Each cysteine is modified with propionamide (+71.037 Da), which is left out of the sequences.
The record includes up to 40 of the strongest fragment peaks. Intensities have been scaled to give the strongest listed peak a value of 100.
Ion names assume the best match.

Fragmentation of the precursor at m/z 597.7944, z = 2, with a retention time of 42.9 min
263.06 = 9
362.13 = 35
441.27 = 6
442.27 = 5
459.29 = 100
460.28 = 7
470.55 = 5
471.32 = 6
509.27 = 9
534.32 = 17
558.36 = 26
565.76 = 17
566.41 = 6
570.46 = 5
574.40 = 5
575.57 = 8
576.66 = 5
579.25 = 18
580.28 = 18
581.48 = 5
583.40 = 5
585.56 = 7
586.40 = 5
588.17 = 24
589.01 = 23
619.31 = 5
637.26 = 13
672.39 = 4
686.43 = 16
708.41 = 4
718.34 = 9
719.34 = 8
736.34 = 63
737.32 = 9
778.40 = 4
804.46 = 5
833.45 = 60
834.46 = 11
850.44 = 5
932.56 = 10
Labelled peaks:
459.29  y_4
736.34  b_6
833.45  y_7
362.13  b_3 or y_3
558.36  y_5
686.43  y_6
637.26  b_5
834.46  y_7 M+1
932.56  y_8
718.34  b_6-H2O
509.27  b_4
263.06  b_2
737.32  b_6 M+1
460.28  y_4 M+1
441.27  y_4-H2O
619.31  b_5-H2O
708.41  a_6
Peptide call: M[Oxidation]DVFQVPTNK
Conf.: 99%
Other possibilities: nothing close
Mods: oxidation on M1 | Formula: C52H83N13O17S | Calculated monoisotopic mass: 1193.5751 Da | Mass error: -0.7 ppm | Bond coverage: 5 of 9 | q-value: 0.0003 | Organism: Clostridioides difficile | Order not fixed by the main ion series: M1-D2, P7-K10

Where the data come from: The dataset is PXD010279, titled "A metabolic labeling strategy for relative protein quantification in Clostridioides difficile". The biological source of the sample is Clostridioides difficile 630. Experimental condition: strain: 630Δerm; material: cells; extract: cytosolic protein fraction; medium: brain heart infusion (BHI) complex medium; time: late exponential phase; internal standard: 15N-labelled cells grown on 15N-CDCM. The digest was prepared with trypsin. Mass spectrometer LTQ Orbitrap Velos, fragmentation CID. Fragment tolerance: 0.5 m/z.